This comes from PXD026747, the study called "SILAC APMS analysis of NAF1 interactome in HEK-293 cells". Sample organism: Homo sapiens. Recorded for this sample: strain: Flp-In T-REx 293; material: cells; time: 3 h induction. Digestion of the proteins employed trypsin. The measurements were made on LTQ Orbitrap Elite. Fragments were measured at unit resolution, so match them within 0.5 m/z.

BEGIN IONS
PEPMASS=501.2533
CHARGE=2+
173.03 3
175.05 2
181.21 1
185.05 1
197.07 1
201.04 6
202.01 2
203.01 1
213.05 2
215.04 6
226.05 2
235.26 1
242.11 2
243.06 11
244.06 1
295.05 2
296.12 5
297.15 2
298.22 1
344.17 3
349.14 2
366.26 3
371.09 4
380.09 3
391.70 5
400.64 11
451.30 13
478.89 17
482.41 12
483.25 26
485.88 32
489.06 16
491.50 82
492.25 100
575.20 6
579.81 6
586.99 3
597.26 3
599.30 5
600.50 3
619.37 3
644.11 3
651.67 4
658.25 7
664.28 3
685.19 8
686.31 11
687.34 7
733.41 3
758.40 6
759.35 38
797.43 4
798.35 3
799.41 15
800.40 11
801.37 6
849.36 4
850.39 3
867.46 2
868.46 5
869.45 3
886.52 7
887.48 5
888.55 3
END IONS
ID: LETYENAR[Label:13C(6)] - near certain
Mods: a heavy SILAC label on R8
Calculated monoisotopic mass: 1000.4921 Da
Share of listed intensity explained: 32%
Backbone bonds with an ion: 3 of 7
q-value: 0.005
Protein: Pre-mRNA-processing factor 6 (PRPF6, O94906)
Observed mass: 1000.492 Da
Interpreted peaks:
  215.04 a2
  243.06 b2
  344.17 b3
  349.14 y3-NH3
  366.26 y3
  489.06 b4-H2O
  492.25 p-H2O²⁺
  658.25 y5
  759.35 y6